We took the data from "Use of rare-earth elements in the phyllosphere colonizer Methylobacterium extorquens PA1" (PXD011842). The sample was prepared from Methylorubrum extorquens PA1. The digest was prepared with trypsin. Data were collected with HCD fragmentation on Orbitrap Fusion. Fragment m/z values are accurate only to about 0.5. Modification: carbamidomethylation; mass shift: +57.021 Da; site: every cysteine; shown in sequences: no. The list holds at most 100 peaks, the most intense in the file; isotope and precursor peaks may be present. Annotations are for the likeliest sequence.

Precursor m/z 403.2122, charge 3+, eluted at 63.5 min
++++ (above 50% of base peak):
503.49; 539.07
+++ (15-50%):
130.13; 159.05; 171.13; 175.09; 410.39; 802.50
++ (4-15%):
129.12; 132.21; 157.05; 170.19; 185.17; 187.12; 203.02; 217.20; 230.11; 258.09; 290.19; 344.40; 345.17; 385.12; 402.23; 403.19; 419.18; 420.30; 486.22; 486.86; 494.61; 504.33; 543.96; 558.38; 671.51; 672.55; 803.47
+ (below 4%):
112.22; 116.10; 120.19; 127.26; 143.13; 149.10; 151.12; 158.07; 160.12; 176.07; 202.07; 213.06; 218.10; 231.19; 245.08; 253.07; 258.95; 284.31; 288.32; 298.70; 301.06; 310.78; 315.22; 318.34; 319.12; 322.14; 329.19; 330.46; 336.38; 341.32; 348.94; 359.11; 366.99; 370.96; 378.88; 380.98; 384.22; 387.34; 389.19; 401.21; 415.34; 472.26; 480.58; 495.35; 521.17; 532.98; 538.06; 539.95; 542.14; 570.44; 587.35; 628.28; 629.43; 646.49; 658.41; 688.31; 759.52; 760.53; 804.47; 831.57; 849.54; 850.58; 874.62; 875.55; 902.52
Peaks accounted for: y1 +R (175.09); y2 +F (322.14); y3 +P (419.18); y4++ +R (288.32); y6++ +ML (410.39); y7++ +W (503.49); y8++ +A (539.07); b2 +MA (203.02); b3 +W (389.19); y5-NH3 (671.51); y6-NH3 (802.50); imm. F (120.19); imm. W (159.05); y3 iso1 (420.30); y5-NH3 iso1 (672.55); y6-NH3 iso1 (803.47)
Likeliest peptide: MAWMLRPFR, 99%
Chemical formula: C56H86N16O10S2
Matched intensity: 51%
Protein: Uncharacterized protein (BK022_21950, A0A1S1P059)
Observed mass: 1206.615 Da
Residues the ladder does not order: M4-L5